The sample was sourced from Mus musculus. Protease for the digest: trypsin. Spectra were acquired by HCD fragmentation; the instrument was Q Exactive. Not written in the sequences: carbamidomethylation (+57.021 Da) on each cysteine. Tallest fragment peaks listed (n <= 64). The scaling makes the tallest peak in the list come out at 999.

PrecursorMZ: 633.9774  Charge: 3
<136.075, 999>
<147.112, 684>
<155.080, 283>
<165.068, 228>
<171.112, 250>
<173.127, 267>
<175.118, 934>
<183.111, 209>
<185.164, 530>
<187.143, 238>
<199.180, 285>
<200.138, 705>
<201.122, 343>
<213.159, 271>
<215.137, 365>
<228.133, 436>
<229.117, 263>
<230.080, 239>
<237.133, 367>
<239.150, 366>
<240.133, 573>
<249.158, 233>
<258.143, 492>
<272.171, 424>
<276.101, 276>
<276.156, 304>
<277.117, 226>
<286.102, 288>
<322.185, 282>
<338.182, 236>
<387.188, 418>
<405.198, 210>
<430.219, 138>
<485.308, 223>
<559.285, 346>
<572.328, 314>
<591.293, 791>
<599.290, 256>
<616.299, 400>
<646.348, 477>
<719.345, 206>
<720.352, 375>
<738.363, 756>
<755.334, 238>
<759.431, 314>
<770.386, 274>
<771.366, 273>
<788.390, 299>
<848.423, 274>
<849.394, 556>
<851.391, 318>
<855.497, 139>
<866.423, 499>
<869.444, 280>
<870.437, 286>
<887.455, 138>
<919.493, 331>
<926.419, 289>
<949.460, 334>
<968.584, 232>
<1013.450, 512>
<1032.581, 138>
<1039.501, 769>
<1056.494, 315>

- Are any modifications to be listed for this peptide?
  Affirmative: oxidation on M9.

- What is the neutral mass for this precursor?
  M = (m/z − 1.00728) × 3 = 1898.910 Da.

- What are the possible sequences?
  QKFETPGVM[Oxidation]QFSVEEK (prob. 99%)

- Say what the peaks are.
  y1 = 147.112, b2-H2O = 239.150, b2-NH3 = 240.133, y2-H2O = 258.143, y2 = 276.156, y3-H2O = 387.188, y3 = 405.198, y5 = 591.293, b5-H2O = 616.299, y6-H2O = 720.352, y6 = 738.363, b7-H2O = 770.386, b7-NH3 = 771.366, b7 = 788.390, y7-H2O = 848.423, y7-NH3 = 849.394, y7 = 866.423, b8-H2O = 869.444, b8-NH3 = 870.437, b8 = 887.455, y8-CH4SO = 949.460, y8 = 1013.450

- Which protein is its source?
  2-oxoglutarate dehydrogenase-like, mitochondrial (Ogdhl, E9Q7L0), residues 242 to 257.

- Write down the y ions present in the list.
  y1, y2, y3, y5, y6, y7 and y8.

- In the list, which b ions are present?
  b7 and b8.